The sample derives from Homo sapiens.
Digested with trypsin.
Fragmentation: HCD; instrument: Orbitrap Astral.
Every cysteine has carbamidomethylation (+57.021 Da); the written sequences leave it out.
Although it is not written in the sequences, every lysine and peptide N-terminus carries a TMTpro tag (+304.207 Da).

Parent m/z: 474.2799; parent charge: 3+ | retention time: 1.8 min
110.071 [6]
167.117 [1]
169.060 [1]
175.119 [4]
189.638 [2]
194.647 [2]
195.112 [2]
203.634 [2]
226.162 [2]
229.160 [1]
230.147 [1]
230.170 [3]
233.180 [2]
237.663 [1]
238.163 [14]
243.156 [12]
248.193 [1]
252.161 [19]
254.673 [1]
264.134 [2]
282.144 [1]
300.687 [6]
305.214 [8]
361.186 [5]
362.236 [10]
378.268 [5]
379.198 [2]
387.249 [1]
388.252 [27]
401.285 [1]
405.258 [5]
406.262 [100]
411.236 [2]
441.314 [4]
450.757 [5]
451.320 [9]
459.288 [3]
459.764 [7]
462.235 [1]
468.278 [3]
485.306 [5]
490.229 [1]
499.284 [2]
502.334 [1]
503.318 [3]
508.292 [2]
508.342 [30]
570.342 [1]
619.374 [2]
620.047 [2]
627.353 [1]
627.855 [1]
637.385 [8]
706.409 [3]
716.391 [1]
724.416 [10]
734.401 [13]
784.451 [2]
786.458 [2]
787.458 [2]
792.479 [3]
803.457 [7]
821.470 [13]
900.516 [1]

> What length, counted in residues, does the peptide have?
Peptide length = 8 residues.

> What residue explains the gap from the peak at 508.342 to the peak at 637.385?
Here the gap is 129.043, a match for glutamine (Q) with deamidation with its residue mass of 129.043.

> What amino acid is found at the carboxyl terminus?
K (lysine).

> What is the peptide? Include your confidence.
TPPPSQ[Deamidated]GK
Confidence: near certain, 99%
Close rivals: -

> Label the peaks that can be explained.
m/z 451.32: y(1)+
m/z 226.16: y(1)++
m/z 508.34: y(2)+
m/z 254.67: y(2)++
m/z 637.39: y(3)+
m/z 724.42: y(4)+
m/z 821.47: y(5)+
m/z 411.24: y(5)++
m/z 459.76: y(6)++
m/z 508.29: y(7)++
m/z 406.26: b(1)+
m/z 503.32: b(2)+
m/z 784.45: b(5)+
m/z 619.37: y(3)-H2O+
m/z 706.41: y(4)-H2O+
m/z 803.46: y(5)-H2O+
m/z 900.52: y(6)-H2O+
m/z 450.76: y(6)-H2O++
m/z 499.28: y(7)-H2O++
m/z 485.31: b(2)-H2O+
m/z 378.27: a(1)+
m/z 468.28: parent-H2O+++
m/z 167.12: int. PP-CO
m/z 195.11: int. PP
m/z 264.13: int. PPS-H2O
m/z 282.14: int. PPS
m/z 379.20: int. PPPS
m/z 305.21: cleaved tag

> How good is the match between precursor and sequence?
The calculated m/z comes out at 474.2812, for an error of -2.8 ppm.

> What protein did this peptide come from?
Myelin basic protein (MBP, P02686), residues 232 to 239.